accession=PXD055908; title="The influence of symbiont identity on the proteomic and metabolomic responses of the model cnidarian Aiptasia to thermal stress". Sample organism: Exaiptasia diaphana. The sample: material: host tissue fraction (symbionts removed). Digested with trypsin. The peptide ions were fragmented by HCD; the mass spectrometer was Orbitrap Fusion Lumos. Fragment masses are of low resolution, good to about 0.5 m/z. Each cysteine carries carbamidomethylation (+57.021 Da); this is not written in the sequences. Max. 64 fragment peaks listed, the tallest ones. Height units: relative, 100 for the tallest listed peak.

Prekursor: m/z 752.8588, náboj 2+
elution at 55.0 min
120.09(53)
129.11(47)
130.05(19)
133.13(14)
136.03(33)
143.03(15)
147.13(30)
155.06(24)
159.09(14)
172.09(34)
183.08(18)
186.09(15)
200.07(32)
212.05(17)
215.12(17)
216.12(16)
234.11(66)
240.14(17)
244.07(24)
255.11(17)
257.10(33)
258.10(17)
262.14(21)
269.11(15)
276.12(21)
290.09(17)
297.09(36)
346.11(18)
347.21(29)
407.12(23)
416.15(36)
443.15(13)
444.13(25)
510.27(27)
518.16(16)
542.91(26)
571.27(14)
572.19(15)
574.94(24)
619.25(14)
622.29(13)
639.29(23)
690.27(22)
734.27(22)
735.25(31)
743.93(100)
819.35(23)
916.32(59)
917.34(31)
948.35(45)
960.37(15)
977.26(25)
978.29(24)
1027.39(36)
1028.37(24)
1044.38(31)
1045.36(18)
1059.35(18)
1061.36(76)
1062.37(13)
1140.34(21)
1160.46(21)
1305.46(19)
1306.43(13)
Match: QAGGFQYNEYLSK (0.99)
Modifications: none
Chemical formula: C68H97N17O22
Monoisotopic mass: 1503.6994 Da
Precursor error: +2.4 ppm
Matched intensity: 52%
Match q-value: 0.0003
Measured neutral mass: 1503.703 Da
Order not fixed by the main ion series: Q1-A2, G4-F5, Y7-N8
Peak identities:
- 743.93: prec-H2O++
- 234.11: y2
- 916.32: y7
- 120.09: F immonium
- 129.11: y1-H2O
- 297.09: b4-NH3
- 172.09: a2
- 257.10: b3
- 136.03: Y immonium
- 200.07: b2
- 917.34: y7 M+1
- 1044.38: y8
- 735.25: b7-NH3
- 147.13: y1
- 347.21: y3
- 510.27: y4
- 444.13: b5-NH3
- 639.29: y5
- 734.27: b7-H2O
- 1305.46: y11
- 1045.36: y8 M+1
- 183.08: b2-NH3
- 240.14: b3-NH3
- 572.19: b6-NH3
- 571.27: b6-H2O
- 1306.43: y11 M+1
- 443.15: b5-H2O
- 622.29: y5-NH3